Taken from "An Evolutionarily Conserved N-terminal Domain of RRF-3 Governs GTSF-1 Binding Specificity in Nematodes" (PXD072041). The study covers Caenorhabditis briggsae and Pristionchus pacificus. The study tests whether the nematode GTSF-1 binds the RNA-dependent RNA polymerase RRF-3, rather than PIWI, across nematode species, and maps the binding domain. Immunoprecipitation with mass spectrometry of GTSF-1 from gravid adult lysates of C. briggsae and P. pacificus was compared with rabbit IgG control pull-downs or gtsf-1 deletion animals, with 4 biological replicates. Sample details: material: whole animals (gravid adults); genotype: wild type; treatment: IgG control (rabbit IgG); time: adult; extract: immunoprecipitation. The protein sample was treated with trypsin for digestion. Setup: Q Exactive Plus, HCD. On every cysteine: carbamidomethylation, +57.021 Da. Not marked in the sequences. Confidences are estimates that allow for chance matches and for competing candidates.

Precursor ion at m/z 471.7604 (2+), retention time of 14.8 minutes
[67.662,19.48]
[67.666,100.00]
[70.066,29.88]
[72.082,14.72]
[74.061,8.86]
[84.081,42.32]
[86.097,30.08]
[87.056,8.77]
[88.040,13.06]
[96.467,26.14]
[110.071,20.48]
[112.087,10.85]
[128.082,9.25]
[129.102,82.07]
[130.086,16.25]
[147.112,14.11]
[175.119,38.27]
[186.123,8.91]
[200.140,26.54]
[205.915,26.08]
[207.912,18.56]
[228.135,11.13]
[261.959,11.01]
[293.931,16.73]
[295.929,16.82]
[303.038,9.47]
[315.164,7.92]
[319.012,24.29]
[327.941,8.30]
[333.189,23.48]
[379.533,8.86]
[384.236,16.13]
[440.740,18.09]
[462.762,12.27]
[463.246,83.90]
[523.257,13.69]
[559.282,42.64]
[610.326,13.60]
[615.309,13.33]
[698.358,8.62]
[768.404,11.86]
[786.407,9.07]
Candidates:
1. NLRPEGTR (medium)
Neutral mass: 941.506 Da
Fragment ions: 175.12 y1; 333.19 y3; 559.28 y5; 228.14 b2; 384.24 b3; 610.33 b5; 768.40 b7; 698.36 y6-NH3; 87.06 a1; 200.14 a2; 463.25 p-NH3²⁺; 70.07 P immonium; 74.06 T immonium; 86.10 L/I immonium; 112.09 R-NH3 immonium